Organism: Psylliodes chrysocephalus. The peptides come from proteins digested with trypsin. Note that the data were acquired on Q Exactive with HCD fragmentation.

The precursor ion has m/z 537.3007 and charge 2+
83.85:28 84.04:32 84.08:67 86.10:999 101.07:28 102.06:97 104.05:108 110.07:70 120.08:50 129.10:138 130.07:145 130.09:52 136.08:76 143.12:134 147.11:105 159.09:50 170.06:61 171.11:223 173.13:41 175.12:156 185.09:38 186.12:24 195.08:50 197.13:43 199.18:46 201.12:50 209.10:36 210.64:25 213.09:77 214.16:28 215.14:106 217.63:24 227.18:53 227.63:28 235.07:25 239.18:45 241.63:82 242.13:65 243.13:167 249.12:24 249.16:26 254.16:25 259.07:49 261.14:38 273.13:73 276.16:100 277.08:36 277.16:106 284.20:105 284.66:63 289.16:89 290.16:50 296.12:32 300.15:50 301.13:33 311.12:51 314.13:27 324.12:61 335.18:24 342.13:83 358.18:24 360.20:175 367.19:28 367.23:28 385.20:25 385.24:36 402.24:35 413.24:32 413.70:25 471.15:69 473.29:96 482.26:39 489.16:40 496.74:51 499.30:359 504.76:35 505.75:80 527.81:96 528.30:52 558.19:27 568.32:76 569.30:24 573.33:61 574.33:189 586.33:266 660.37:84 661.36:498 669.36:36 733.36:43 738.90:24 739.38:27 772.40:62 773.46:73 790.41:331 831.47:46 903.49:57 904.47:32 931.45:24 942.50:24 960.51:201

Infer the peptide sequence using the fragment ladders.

Precursor: m/z 537.3007; charge: 2+; neutral mass: 1072.587 Da.

y series (read from the C-terminus; start 19.018, water plus a proton):
y1 175.12: +156.10 = R
y3 360.20: +185.08 = a mass that would fit A + N, or G + Q
y4 473.29: +113.09 = L/I
y5 574.33: +101.04 = T
y6 661.36: +87.03 = S
y7 790.41: +129.05 = E
y8 903.49: +113.08 = L/I
y9 960.51: +57.02 = G
Subtract the last y ion from the whole peptide (MH+): 113.08 = L/I

Reading from the N-terminal end, the b series starts at a proton (1.007):
b2 171.11: +170.10 = a mass that would fit A + V, or G + L/I
b3 284.20: +113.09 = L/I
b4 413.24: +129.04 = E

Combined: LGLESTL[185.08]R. These steps give only the mass of each gap. Each L may be isoleucine.

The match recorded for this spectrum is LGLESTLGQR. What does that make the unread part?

Gap 185.08 -> GQ (185.080)
Peptide mass: 1072.588 Da (calculated).

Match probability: 99%
Marked peaks: y1 (175.12) | y3 (360.20) | y4 (473.29) | y5 (574.33) | y6 (661.36) | y7 (790.41) | y8 (903.49) | y9 (960.51) | b2 (171.11) | b3 (284.20) | b4 (413.24) | y7-H2O (772.40) | y9-H2O (942.50) | b5-H2O (482.26) | a2 (143.12) | a4 (385.24) | prec-H2O^2+ (528.30) | int. TL-H2O (197.13) | int. TL (215.14) | int. LE (243.13) | int. GLE (300.15) | immonium E-H2O (84.04) | immonium L/I (86.10) | immonium Q (101.07) | immonium E (102.06)